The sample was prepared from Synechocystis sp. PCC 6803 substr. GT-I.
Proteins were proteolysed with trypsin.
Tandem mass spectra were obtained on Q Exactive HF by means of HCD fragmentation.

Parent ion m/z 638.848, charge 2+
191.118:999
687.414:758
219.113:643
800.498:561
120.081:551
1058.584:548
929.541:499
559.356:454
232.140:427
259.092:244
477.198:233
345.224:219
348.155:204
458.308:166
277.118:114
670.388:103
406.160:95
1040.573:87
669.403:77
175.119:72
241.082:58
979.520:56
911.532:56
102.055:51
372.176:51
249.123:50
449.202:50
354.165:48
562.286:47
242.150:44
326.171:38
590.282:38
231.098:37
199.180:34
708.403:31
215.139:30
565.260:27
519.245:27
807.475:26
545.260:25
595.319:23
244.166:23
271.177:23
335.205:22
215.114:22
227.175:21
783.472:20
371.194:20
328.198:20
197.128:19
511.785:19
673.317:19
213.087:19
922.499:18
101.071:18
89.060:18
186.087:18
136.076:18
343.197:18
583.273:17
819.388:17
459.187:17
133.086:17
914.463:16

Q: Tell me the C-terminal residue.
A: R = arginine.

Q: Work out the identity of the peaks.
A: 191.118 -> a2, 687.414 -> y6, 219.113 -> b2, 800.498 -> y7, 120.081 -> F immonium, 1058.584 -> y9, 929.541 -> y8, 559.356 -> y5, 232.140 -> y2, 259.092 -> int. EE, 477.198 -> b4, 345.224 -> y3, 348.155 -> b3, 458.308 -> y4, 277.118 -> int. FE, 670.388 -> y6-17, 406.160 -> int. FEE, 1040.573 -> y9-18, 669.403 -> y6-18, 175.119 -> y1, 241.082 -> int. EE-18, 911.532 -> y8-18, 102.055 -> E immonium, 372.176 -> int. EEI, 249.123 -> int. FE-28, 449.202 -> a4, 354.165 -> int. EEI-18, 562.286 -> a5, 242.150 -> int. IQ, 590.282 -> b5, 231.098 -> int. EE-28, 199.180 -> int. LI-28, 215.139 -> int. TL, 519.245 -> int. FEEI, 271.177 -> y5-18^2, 335.205 -> y6-18^2, 215.114 -> y2-17, 227.175 -> int. LI, 783.472 -> y7-17, 371.194 -> int. EIQ, 328.198 -> y3-17, 197.128 -> int. TL-18, 101.071 -> Q immonium, 343.197 -> int. IQT, 819.388 -> b7, 459.187 -> b4-18, 914.463 -> b8-18

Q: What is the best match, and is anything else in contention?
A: AFEEIQTLIGR
ID confidence: 0.99
Close rivals: none in contention
Probably mixed in: AGGLGDVIYGLSR (2+), giving 186.087 -> b3, 595.319 -> y5, 708.403 -> y6, 807.475 -> y7, 922.499 -> y8, 979.520 -> y9